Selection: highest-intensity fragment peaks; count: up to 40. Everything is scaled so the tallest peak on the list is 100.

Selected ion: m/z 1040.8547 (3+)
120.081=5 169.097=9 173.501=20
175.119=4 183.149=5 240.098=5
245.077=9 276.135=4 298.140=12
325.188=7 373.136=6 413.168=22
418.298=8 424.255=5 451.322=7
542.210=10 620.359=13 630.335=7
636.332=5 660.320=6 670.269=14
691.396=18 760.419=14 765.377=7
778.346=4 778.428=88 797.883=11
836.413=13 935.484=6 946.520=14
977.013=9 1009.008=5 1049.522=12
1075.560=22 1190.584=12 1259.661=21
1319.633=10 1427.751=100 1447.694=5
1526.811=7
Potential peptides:
#1 [+304.2071]-LSDASPAEDEQFVPAPLNVAETSSSVR (confidence 90%)
Modified residues: a TMTpro tag on the N-terminus
Explained intensity: 87%
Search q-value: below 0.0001
Protein match: Kinectin (Ktn1, Q61595)
Protein positions: 86-112
Measured neutral mass: 3119.542 Da
Matched peaks:
120.081	Imm-F
169.097	int(PA)
175.119	y1
245.077	int(ED)
276.135	int(QF)
298.140	int(PAE)
325.188	int(PLN)
373.136	int(DEQ)
413.168	int(PAED)
418.298	b1
424.255	int(PLNV)
542.210	int(PAEDE)
620.359	b3
630.335	y12++
636.332	y6
670.269	int(PAEDEQ)
691.396	b4
760.419	b5-H2O
765.377	y7
778.428	b5
836.413	y8
935.484	y9
946.520	b7
1049.522	y10
1075.560	b8
1190.584	b9
1259.661	y12
1319.633	b10
1427.751	y14
1447.694	b11
1526.811	y15

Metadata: The analysed material came from Mus musculus. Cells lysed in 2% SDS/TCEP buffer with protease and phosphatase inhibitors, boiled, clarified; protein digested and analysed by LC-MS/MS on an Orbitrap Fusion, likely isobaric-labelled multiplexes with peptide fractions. Enzymatic digestion was performed using trypsin. These are HCD spectra acquired on Orbitrap Fusion.